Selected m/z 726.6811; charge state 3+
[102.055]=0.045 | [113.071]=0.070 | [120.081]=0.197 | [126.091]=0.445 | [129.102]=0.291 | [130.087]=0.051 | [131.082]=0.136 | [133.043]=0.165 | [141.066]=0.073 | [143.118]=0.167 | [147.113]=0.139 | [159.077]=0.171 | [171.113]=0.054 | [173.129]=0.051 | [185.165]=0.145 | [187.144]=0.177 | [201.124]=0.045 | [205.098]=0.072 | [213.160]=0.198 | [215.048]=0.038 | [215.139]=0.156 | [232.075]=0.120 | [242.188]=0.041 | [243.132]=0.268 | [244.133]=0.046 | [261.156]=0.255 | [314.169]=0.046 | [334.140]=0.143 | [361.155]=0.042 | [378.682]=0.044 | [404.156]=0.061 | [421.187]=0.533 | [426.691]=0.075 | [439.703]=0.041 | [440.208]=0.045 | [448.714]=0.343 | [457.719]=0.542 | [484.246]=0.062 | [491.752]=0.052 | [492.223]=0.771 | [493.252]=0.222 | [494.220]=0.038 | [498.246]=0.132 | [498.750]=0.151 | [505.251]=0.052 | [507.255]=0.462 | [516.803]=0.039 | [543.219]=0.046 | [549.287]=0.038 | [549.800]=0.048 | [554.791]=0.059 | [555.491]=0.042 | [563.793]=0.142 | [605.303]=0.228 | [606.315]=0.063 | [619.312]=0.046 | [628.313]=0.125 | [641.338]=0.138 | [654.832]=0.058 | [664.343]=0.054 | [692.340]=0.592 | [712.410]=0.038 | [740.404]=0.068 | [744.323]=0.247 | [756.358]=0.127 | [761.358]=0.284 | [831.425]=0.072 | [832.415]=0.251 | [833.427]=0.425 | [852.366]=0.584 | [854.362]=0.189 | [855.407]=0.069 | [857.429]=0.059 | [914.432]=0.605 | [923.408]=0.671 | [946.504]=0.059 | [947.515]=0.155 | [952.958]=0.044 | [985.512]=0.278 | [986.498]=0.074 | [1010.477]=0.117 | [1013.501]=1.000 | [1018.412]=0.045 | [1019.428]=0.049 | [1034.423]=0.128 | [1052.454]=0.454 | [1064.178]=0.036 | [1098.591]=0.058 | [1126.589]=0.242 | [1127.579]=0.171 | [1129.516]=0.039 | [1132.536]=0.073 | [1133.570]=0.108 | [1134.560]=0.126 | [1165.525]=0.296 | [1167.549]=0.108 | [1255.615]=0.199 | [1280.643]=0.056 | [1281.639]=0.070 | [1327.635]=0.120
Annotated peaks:
147.113 → y1
261.156 → y2
131.082 → y2(2+)
421.187 → y3
492.223 → y4
605.303 → y5
692.340 → y6
852.366 → y7
426.691 → y7(2+)
923.408 → y8
1052.454 → y9
1165.525 → y10
952.958 → y17(2+)
1010.477 → y18(2+)
159.077 → b2
744.323 → b8
914.432 → b9
457.719 → b9(2+)
1013.501 → b10
507.255 → b10(2+)
1126.589 → b11
563.793 → b11(2+)
1255.615 → b12
628.313 → b12(2+)
129.102 → y1-18
130.087 → y1-17
244.133 → y2-17
404.156 → y3-17
1034.423 → y9-18
141.066 → b2-18
448.714 → b9-18(2+)
498.246 → b10-18(2+)
498.750 → b10-17(2+)
554.791 → b11-18(2+)
619.312 → b12-18(2+)
654.832 → b13-18(2+)
985.512 → a10
1098.591 → a11
173.129 → internal SI-28
185.165 → internal VL-28
201.124 → internal SI
213.160 → internal VL
215.139 → internal LE-28
232.075 → internal AC(cam)
243.132 → internal LE
314.169 → internal LEA
361.155 → internal C(cam)SI
102.055 → imm(E)
126.091 → imm(K(ac)-17)
133.043 → imm(C(cam))
143.118 → imm(K(ac))
Proposed peptide: GTDGGRAEK(ac)VLEAC(cam)SIAC(cam)NK
Posterior probability: 99%
Mods: acetylation on K9, carbamidomethylation on C14 and carbamidomethylation on C18 | Calculated mass: 2177.0205 Da | Precursor error: +0.4 ppm | Bonds covered: 14 of 19 | Protein's organism: Homo sapiens | Neutral mass: 2177.021 Da

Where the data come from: Sample origin: Homo sapiens. The sample: method: Q Exactive, LC-MS/MS. Digestion protease: trypsin. The method of fragmentation was HCD.